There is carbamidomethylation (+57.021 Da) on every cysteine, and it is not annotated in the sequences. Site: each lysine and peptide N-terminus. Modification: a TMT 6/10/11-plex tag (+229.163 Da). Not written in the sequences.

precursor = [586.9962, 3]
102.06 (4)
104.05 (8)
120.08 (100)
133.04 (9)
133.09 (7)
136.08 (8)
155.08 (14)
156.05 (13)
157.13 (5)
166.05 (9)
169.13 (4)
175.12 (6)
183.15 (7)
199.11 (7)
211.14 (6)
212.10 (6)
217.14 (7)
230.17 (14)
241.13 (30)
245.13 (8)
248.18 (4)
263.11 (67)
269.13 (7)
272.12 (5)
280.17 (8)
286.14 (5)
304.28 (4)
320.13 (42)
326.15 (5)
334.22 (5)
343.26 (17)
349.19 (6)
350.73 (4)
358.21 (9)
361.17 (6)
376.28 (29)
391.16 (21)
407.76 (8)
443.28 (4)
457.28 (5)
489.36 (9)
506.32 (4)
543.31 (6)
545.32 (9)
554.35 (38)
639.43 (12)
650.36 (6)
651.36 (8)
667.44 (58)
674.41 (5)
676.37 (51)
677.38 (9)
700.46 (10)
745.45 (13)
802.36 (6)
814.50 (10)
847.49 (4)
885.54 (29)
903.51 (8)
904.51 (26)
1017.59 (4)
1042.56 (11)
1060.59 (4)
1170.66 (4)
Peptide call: IPNIFAIGDVVAGPM(ox) - 0.98
Modified residues: oxidation on M15; Formula: C78[13C]4H132N17[15N]O22S; Theoretical neutral mass: 1757.9589 Da; Share of listed intensity explained: 52%; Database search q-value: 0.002; From protein: Dihydrolipoyl dehydrogenase, mitochondrial (Dld, Q6P6R2); Position in protein: 347-361; Protein's organism: Rattus norvegicus; Neutral mass: 1757.967 Da; Cleavage: one end was not made by the enzyme
Identified fragments: y1 at 166.05 | y2 at 263.11 | y3 at 320.13 | y4 at 391.16 | b1 at 343.26 | b3 at 554.35 | b4 at 667.44 | b5 at 814.50 | b6 at 885.54 | y1-CH4SO at 102.06 | y2-CH4SO at 199.11 | int(GP) at 155.08 | int(PN) at 212.10 | int(GDV) at 272.12 | int(IGD) at 286.14 | immonium M at 104.05 | immonium F at 120.08 | intact tag at 230.17

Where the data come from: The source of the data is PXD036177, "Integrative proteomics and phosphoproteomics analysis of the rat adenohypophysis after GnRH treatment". Organism(s): Rattus norvegicus. Sample details: material: adenohypophysis; multiplexed conditions: negative control and GnRH (gonadorelin) treated. Digestion: trypsin. Note that the data were acquired on Q Exactive HF with HCD fragmentation.